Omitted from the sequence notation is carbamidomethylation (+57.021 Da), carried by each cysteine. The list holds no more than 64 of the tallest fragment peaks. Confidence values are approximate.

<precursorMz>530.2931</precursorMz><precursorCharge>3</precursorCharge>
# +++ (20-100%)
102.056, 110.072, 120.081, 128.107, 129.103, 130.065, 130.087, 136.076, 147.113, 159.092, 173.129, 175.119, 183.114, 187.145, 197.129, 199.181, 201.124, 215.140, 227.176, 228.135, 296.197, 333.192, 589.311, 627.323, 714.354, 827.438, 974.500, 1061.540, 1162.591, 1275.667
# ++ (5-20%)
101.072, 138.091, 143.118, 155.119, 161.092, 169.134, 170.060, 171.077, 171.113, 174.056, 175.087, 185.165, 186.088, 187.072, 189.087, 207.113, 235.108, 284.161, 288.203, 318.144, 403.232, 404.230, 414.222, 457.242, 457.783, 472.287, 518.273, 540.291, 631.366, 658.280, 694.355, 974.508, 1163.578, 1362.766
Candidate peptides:
1) VTLLTSFLSSHVER (0.99)
Mods: none
Chemical formula: C71H117N19O22
Calculated mass: 1587.8621 Da
Matched intensity: 60%
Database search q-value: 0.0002
Species: Trypanosoma brucei
Peak identities:
mz,ion
102.056,immonium E
110.072,immonium H
120.081,immonium F
161.092,int TS-CO
171.077,int TS-H2O
173.129,a2
175.119,y1
183.114,b2-H2O
187.145,int TL-CO
189.087,int TS
197.129,int TL-H2O
199.181,int LL-CO
201.124,b2
207.113,int SF-CO
215.140,int TL
227.176,int LL
235.108,int SF
296.197,b3-H2O
403.232,y3
414.222,y7 2+
540.291,y4
627.323,y5
714.354,y6
827.438,y7
974.508,y8
1061.540,y9
1162.591,y10
1275.667,y11

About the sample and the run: Taxon: Trypanosoma brucei. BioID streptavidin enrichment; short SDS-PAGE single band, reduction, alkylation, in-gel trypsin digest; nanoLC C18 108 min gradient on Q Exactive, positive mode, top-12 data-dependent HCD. The enzyme used for digestion was trypsin. Data were collected on Q Exactive. Fragments with a clear isotope pattern were recalculated as singly charged ions.